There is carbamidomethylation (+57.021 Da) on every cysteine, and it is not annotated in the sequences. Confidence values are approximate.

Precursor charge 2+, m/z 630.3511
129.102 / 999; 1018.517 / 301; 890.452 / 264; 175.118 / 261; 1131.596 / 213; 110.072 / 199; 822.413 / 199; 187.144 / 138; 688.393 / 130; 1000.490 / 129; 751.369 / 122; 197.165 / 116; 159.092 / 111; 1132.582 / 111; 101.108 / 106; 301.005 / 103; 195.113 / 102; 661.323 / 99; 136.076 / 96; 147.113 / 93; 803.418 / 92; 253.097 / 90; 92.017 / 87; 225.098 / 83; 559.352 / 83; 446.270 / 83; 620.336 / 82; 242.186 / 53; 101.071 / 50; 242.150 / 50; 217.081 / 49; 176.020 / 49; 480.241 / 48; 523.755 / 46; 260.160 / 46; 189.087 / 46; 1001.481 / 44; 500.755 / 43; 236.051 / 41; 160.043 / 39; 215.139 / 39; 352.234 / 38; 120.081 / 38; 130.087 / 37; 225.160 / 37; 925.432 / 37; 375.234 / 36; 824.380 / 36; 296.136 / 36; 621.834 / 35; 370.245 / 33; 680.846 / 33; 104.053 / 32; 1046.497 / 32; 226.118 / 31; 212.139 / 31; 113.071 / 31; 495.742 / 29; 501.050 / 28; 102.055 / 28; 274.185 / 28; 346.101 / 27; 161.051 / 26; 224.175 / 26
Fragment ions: 175.118 -> y1 +R | 274.185 -> y2 +V | 375.234 -> y3 +T | 446.270 -> y4 +A | 559.352 -> y5 +L | 688.393 -> y6 +E | 803.418 -> y7 +D | 890.452 -> y8 +S | 1018.517 -> y9 +Q | 1131.596 -> y10 +L | 242.186 -> b2 +KL | 370.245 -> b3 +Q | 1000.490 -> y9-H2O | 1001.481 -> y9-NH3 | 500.755 -> y9-H2O²⁺ | 224.175 -> b2-H2O | 225.160 -> b2-NH3 | 352.234 -> b3-H2O | 101.108 -> a1 | 621.834 -> precursor-NH3²⁺ | 101.071 -> Imm-Q | 102.055 -> Imm-E
Match: KLQSDELATVR
Reliability: very strong
Matched intensity: 36%
Bond coverage: 10 of 10
Measured neutral mass: 1258.688 Da
Residues the ladder does not order: none

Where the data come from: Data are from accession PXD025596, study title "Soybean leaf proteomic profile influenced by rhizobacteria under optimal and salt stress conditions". Taxon: Glycine max. Recorded for this sample: material: leaf; setting: growth chamber, vermiculite; time: 28 days after planting. Digestion enzyme: trypsin. Instrument | Q Exactive HF.